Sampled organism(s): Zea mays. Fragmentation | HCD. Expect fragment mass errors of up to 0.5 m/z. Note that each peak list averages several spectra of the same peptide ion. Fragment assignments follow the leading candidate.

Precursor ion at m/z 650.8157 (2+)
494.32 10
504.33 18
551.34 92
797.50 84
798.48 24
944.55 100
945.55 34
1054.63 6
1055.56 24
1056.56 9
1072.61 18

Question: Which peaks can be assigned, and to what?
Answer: [(494.32, "y4"), (504.33, "b4"), (551.34, "y5"), (797.50, "y7"), (798.48, "y7 isotope"), (944.55, "y8"), (945.55, "y8 isotope"), (1054.63, "y9-H2O"), (1055.56, "y9-NH3"), (1056.56, "y9-NH3 isotope"), (1072.61, "y9")]

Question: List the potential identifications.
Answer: DLQFFVGESMK
ID confidence: 0.99

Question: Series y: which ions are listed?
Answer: y4, y5, y7, y8 and y9.

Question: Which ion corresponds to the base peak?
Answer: m/z 944.55 is labelled y8, which refers to the last 8 residues (FFVGESMK), charge 1+.

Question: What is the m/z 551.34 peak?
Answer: The peak at m/z 551.34 is the ion y5, which here means the last 5 residues (GESMK), charge 1+.

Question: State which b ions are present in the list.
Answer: b4.